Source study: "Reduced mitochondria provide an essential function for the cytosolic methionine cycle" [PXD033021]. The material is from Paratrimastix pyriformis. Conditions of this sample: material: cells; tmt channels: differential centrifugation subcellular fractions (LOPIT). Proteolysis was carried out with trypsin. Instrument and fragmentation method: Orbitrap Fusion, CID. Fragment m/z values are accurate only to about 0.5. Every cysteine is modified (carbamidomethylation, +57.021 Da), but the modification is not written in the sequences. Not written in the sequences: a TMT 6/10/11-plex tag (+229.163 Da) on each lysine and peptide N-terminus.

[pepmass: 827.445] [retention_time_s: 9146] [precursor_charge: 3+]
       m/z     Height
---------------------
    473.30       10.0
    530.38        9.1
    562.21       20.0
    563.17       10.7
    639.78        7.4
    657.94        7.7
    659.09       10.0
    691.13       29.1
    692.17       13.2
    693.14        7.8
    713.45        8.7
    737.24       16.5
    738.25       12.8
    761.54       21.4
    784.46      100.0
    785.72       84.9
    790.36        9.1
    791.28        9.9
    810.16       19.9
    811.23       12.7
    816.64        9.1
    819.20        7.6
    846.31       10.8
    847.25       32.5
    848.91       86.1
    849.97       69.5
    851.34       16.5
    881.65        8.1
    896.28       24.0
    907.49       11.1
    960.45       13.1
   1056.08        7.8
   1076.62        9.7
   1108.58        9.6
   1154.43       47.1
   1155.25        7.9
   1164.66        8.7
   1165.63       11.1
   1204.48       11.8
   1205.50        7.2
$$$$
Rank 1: IEIAQPPWLQDLGVECQVR
Probability correct: 0.90
Modified residues: only the fixed ones; Chemical formula: C108[13C]4H179N28[15N]O32S; Calculated mass: 2479.3096 Da; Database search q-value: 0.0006; Protein: HECT E3 ubiquitin ligase (PAPYR_11101, A0ABQ8U8Q8); Protein positions: 2806-2824; Order taken from the database: I1-Q5, P6-W8, Q10-D11, C16-R19
Assignments: 784.46: b5; 848.91: y14 2+; 847.25: y7; 691.13: y5; 562.21: y4; 692.17: y5 isotope; 960.45: y8; 846.31: b13 2+; 659.09: y11 2+; 790.36: y6; 1164.66: b8; 639.78: b9 2+